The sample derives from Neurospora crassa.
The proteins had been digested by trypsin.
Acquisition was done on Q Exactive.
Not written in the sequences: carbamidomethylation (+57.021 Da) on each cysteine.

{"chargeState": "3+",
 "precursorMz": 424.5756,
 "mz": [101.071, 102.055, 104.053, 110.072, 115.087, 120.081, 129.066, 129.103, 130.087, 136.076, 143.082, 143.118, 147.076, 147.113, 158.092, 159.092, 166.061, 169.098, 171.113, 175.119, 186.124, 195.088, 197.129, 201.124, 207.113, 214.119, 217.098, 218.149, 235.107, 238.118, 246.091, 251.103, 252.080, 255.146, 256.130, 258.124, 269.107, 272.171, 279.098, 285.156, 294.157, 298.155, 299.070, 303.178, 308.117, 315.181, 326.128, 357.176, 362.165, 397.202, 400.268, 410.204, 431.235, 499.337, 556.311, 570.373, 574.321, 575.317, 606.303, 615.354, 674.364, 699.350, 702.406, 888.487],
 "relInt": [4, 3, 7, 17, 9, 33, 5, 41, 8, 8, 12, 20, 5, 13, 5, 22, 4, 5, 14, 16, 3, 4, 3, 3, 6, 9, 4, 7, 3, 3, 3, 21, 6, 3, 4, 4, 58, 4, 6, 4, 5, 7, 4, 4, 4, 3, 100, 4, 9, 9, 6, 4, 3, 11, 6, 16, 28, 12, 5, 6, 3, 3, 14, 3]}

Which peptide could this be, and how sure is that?
VAAAAWKPSATAK
Match confidence: 99%

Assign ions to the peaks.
{"y1-H2O": 129.103, "y1-NH3": 130.087, "a2": 143.118, "y1": 147.113, "Imm-W": 159.092, "b2": 171.113, "y2-NH3": 201.124, "internal AAA": 214.119, "y2": 218.149, "internal PSA-H2O": 238.118, "internal PSA": 256.130, "internal AAAA": 285.156, "internal PSAT": 357.176, "y6-H2O": 556.311, "y6": 574.321, "y7": 702.406, "y8": 888.487}

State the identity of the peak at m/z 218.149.
Ion y2 is the peak at m/z 218.149: the last 2 residues (AK), charge 1+.